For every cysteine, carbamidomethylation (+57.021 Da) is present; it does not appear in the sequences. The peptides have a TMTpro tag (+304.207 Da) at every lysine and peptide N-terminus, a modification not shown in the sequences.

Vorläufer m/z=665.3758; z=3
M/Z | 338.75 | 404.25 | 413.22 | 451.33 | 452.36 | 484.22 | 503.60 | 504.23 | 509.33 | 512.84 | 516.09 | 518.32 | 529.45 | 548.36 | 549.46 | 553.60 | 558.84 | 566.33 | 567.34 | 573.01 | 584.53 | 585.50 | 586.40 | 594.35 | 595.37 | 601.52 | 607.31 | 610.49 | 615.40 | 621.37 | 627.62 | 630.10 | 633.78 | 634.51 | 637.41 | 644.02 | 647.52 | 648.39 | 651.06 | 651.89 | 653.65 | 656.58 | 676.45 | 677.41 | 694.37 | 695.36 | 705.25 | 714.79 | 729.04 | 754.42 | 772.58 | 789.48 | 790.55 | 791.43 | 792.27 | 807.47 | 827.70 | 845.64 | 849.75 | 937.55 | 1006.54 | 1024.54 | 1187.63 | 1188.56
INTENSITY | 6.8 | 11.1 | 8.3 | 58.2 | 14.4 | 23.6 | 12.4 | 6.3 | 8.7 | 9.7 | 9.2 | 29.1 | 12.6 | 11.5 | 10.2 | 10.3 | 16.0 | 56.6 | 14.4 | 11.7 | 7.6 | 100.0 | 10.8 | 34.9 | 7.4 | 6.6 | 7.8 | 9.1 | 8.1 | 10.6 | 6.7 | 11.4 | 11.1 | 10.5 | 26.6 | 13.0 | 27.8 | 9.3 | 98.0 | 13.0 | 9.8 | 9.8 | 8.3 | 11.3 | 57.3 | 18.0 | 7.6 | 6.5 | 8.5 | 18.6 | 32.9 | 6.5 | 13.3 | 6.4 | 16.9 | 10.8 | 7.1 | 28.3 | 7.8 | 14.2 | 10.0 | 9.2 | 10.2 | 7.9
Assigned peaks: y1 = 451.33; y2 = 566.33; y3 = 694.37; y4 = 807.47; y4++ = 404.25; y6++ = 529.45; b4 = 677.41; b5 = 790.55; b6 = 937.55; b7 = 1024.54; b7++ = 512.84; b8 = 1187.63; b8++ = 594.35; b9++ = 651.06; b10++ = 714.79; b11++ = 772.58; y2-H2O = 548.36; y3-H2O = 676.45; y4-H2O = 789.48; b7-H2O = 1006.54; b8-H2O++ = 585.50; y1 M+1 = 452.36; y2 M+1 = 567.34; y3 M+1 = 695.36; b5 M+1 = 791.43; b8 M+1 = 1188.56
Sequence: GLDSLFSYLQDK (confident, 99%)
Modified residues: only the fixed ones
Formula: C79[13C]14H146N16[15N]4O27
Monoisotopic mass: 1993.1017 Da
Precursor mass error: +1.9 ppm
Matched intensity: 58%
Protein match: Chromodomain Y-like protein 2 (CDYL2, Q8N8U2)
Protein positions: 491-502
Observed mass: 1993.106 Da
Order not fixed by the main ion series: G1-S4

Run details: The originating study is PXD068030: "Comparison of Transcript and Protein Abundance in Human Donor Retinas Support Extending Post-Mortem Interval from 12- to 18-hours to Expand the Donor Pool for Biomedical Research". The biological source of the sample is Homo sapiens. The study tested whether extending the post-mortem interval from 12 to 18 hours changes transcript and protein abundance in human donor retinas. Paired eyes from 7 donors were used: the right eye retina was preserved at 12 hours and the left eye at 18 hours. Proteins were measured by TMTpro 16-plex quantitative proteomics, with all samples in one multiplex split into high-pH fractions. Sample details: material: retina (macular punch inferior to fovea); mixed in multiplex: post-mortem interval 12 h and 18 h, 7 donors; fraction: high pH fraction 34% acetonitrile. Proteins were proteolysed with trypsin. The peptide ions were fragmented by CID; the mass spectrometer was Orbitrap Eclipse. Fragment m/z values are accurate only to about 0.5.